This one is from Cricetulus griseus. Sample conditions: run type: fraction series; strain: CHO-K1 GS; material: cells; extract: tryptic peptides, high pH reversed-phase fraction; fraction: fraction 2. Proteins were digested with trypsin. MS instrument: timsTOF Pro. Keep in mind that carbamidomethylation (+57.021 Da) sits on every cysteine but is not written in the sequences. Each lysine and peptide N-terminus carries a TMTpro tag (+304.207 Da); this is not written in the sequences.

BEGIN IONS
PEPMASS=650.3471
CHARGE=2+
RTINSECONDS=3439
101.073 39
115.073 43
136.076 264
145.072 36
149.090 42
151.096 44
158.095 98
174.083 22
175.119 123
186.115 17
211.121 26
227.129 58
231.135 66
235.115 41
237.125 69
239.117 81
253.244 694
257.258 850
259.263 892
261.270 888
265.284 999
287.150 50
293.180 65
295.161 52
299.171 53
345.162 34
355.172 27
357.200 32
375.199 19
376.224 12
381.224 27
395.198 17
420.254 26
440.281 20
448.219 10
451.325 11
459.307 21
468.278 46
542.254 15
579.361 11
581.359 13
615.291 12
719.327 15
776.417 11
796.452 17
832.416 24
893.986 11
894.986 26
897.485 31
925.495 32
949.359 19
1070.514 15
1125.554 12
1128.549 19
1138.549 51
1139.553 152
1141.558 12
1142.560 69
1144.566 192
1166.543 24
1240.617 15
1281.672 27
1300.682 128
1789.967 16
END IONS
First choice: YLSQEEAR
Confidence: 0.90
Modified residues: only the fixed ones
Mass error: +0.4 ppm
Explained intensity: 10%
Protein: NAD(P)H-hydrate epimerase (Naxe, A0A8C2MZF4)
Protein's organism: Cricetulus griseus
Order taken from the database: S3-Q4, E6-A7
Identified fragments: 136.076 -> immonium Y | 175.119 -> y1 | 158.095 -> y1-17 | 468.278 -> b1 | 925.495 -> b5 | 832.416 -> y7 | 440.281 -> a1 | 375.199 -> y3 | 796.452 -> b4 | 719.327 -> y6 | 581.359 -> b2